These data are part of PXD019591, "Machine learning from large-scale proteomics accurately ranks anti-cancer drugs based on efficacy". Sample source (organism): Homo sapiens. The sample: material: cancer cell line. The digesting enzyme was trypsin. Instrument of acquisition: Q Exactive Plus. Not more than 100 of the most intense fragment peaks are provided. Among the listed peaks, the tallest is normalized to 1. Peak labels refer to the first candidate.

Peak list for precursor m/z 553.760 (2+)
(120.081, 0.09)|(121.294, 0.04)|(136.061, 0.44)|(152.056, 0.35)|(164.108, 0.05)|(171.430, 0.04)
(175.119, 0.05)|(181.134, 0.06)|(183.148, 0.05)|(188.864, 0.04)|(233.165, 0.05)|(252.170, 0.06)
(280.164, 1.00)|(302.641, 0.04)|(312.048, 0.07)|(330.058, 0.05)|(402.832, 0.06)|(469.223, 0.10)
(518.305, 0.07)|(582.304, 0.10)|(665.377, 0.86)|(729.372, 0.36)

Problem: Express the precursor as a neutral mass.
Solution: First m/z − 1.00728, then × 2: 1105.505 Da.

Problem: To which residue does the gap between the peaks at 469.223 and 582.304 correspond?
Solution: Measured gap 113.081 versus residue mass 113.084: a match to leucine or isoleucine (L/I).

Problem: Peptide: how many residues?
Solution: Residue count: 8.

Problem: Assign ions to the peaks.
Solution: 175.119 = y1; 469.223 = y3; 582.304 = y4; 729.372 = y5; 518.305 = y4-CH4SO; 665.377 = y5-CH4SO; 280.164 = b3-H3PO4; 120.081 = immonium F

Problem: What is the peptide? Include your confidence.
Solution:
- S[Phospho]PLFIFM[Oxidation]R - near certain

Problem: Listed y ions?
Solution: y1, y3, y4 and y5.

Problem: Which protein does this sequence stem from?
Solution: Bcl-2-like protein 11 (BCL2L11, O43521), residues 77 to 84.